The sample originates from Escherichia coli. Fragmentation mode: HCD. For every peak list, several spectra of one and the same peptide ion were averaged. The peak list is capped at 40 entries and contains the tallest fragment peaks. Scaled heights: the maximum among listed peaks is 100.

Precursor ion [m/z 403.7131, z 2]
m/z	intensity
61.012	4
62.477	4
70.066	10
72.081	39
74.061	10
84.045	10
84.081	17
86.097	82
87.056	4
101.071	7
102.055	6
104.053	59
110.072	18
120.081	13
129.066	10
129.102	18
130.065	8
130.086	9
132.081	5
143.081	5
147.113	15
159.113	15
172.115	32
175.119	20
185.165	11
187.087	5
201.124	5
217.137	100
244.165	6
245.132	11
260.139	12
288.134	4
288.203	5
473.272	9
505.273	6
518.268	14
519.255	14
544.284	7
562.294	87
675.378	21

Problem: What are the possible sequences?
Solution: MLGTTQR
Probability: 99%
Other possibilities: none close

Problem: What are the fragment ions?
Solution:
a2	217.137
y5	562.294
Imm-L/I	86.097
Imm-M	104.053
y6	675.378
y1	175.119
b2	245.132
Imm-T	74.061
Imm-Q-NH3	84.045
y5-H2O	544.284
Imm-Q	101.071
y4	505.273

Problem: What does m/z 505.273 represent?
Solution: The m/z 505.273 peak is y4, meaning the last 4 residues (TTQR), charge 1+.

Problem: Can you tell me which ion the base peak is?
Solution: m/z 217.137 = a2; the first 2 residues (ML), charge 1+, minus CO.